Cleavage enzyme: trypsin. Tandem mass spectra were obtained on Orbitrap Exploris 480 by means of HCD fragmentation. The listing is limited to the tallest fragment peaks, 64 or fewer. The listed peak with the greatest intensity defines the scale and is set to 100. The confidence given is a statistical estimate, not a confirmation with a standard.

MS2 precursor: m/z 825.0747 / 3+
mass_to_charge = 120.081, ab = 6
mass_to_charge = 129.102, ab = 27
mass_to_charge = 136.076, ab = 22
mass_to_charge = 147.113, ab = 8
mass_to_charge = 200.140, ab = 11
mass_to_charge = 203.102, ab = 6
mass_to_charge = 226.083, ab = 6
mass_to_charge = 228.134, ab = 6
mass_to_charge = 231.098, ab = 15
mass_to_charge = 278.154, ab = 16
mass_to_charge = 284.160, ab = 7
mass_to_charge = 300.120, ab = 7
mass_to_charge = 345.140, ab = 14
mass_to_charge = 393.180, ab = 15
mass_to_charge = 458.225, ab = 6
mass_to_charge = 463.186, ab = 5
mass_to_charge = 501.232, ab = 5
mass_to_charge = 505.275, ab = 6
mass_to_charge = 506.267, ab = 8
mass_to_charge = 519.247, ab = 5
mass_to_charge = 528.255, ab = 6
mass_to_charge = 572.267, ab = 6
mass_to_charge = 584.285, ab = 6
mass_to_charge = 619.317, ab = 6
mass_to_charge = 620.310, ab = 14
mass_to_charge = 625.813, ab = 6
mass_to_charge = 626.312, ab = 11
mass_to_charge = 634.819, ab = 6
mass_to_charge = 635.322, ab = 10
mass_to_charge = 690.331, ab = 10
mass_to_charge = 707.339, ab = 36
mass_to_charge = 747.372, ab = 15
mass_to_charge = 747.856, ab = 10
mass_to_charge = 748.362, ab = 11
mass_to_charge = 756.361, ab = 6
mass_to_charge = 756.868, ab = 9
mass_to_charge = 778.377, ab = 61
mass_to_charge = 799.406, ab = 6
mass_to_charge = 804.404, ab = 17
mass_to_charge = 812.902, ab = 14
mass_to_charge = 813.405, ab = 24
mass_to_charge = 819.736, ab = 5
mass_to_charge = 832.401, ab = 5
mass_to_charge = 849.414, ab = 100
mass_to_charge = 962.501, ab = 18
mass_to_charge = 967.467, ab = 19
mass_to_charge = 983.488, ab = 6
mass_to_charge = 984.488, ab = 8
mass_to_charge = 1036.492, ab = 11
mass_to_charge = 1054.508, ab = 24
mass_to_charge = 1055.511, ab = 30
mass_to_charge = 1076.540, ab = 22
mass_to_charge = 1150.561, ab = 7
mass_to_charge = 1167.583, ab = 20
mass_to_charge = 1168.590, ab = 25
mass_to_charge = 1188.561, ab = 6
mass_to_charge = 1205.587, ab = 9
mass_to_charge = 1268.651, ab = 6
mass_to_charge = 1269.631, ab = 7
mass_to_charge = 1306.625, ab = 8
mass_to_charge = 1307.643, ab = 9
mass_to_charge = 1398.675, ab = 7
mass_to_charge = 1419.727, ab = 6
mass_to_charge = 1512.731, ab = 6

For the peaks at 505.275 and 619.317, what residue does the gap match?
A difference of 114.042 is observed; it matches asparagine (N), residue mass 114.043.

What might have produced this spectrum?
1. KAGTFNQGYSLTENLAASNLDMK, 0.99

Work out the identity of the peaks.
849.41 (y8), 778.38 (y7), 707.34 (y6), 1055.51 (b10 iso1), 129.10 (y1-H2O), 1168.59 (b11 iso1), 813.41 (b15 2+ iso1), 1054.51 (b10), 136.08 (Y immonium), 1076.54 (y10), 1167.58 (b11), 967.47 (b9), 962.50 (y9), 804.40 (b8), 278.15 (y2), 231.10 (TE internal), 747.37 (b7), 393.18 (y3), 620.31 (y5), 812.90 (b15 2+), 345.14 (TEN internal), 748.36 (b14-NH3 2+ iso1), 626.31 (b12-NH3 2+), 1036.49 (b10-H2O), 200.14 (b2), 690.33 (b13-H2O 2+), 747.86 (b14-NH3 2+), 756.87 (b14 2+ iso1), 1205.59 (y11), 506.27 (y4), 984.49 (b19 2+), 147.11 (y1), 1306.63 (y12), 1150.56 (b11-NH3), 228.13 (NL internal), 203.10 (TE-CO internal), 1419.73 (y13), 458.23 (LTEN internal), 634.82 (b12 2+), 756.36 (b14 2+), 1188.56 (y11-NH3), 619.32 (b6), 120.08 (b3-H2O 2+), 625.81 (b12-H2O 2+), 505.28 (b5), 519.25 (b10-NH3 2+), 832.40 (y8-NH3)